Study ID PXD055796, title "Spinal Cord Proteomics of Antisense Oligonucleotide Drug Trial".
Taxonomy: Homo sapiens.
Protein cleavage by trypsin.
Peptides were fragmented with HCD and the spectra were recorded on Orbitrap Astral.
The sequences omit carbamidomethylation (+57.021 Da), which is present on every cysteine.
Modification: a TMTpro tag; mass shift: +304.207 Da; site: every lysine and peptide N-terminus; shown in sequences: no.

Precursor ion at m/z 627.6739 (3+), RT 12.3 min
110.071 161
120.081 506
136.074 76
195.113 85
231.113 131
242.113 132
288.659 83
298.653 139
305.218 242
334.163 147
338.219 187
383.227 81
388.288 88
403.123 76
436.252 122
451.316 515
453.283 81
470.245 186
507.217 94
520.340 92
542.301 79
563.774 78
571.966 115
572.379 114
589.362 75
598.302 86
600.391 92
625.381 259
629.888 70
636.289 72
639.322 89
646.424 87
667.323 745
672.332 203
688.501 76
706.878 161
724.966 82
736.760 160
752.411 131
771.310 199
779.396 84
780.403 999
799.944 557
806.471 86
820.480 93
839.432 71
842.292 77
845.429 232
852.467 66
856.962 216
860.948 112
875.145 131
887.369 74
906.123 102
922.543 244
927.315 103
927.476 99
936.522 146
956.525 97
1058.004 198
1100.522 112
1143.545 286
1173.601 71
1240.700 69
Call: MCALFTDLSSK, 99%
Mods: only the fixed ones
Calculated monoisotopic mass: 1880.0033 Da
Mass error: -1.8 ppm
Explained intensity: 39%
Bonds covered: 7 of 10
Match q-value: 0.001
Protein: Dedicator of cytokinesis protein 3 (DOCK3, Q8IZD9)
Location: 271-281
Measured neutral mass: 1880.000 Da
Order not fixed by the main ion series: C2-A3, T6-D7
Identified fragments:
451.316,y1
625.381,y3
436.252,b1
667.323,b3
780.403,b4
927.476,b5
1143.545,b7
520.340,y2-H2O
936.522,y6-H2O
542.301,y7-H2O(2+)
639.322,a3
752.411,a4
120.081,immonium F